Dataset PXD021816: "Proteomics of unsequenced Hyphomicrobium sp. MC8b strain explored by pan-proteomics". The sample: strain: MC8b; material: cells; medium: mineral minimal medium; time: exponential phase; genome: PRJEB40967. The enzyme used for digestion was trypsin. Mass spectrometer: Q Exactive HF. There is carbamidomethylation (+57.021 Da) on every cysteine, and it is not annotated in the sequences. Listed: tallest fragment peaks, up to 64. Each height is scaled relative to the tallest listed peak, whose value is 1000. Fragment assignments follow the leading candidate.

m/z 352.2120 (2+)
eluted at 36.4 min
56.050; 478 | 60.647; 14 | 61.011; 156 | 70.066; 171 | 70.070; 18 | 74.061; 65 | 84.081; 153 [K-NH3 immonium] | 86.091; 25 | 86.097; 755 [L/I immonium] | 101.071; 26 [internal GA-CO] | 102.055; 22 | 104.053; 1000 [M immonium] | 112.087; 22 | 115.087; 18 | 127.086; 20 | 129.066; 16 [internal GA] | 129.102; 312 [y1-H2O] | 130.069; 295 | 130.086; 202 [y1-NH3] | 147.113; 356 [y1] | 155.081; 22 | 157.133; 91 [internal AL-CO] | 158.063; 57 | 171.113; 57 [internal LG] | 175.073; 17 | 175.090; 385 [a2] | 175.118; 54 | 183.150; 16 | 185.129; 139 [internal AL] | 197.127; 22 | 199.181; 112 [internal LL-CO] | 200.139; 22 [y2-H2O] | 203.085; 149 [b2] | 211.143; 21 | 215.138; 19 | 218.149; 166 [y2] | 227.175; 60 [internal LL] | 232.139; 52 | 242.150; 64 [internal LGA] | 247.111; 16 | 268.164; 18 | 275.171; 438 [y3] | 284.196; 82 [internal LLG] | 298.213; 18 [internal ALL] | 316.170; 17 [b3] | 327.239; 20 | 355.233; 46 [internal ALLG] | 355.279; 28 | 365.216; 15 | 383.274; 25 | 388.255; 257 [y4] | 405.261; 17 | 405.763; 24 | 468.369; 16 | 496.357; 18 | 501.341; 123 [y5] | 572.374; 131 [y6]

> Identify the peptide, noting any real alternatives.
1) MALLGAK - 99%

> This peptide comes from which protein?
Tryptophan synthase beta chain (trpB, A0A1I7MV08, Hyphomicrobium facile), residues 167 to 173; the same sequence is also encoded elsewhere (other genes: 1).